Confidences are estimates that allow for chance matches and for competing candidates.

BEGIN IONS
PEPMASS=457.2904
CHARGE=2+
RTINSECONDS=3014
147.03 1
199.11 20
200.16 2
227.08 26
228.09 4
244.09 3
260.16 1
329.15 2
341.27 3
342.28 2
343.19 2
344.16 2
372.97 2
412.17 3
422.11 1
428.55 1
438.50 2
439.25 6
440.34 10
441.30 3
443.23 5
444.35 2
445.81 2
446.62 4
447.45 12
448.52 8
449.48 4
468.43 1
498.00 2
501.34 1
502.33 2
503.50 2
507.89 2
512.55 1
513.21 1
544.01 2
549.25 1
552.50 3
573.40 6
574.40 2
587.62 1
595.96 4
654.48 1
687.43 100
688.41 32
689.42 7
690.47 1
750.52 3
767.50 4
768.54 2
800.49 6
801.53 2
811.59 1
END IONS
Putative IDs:
1. ILNAELLK	0.99
Formula: C42H76N10O12 | Explained intensity: 65% | Order taken from the database: E5-L7
Annotated peaks:
199.11: a2
227.08: b2
341.27: b3
412.17: b4
502.33: y4
573.40: y5
574.40: y5 13C
687.43: y6
688.41: y6 13C
750.52: b7-NH3
767.50: b7
768.54: b7 13C
800.49: y7
801.53: y7 13C

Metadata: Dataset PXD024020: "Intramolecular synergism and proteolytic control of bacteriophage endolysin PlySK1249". Organisms in this study: Streptococcus agalactiae FSL S3-026 and Streptococcus dysgalactiae subsp. equisimilis SK1249. The enzyme used for digestion was trypsin. MS2 resolution: low (0.5 m/z tolerance).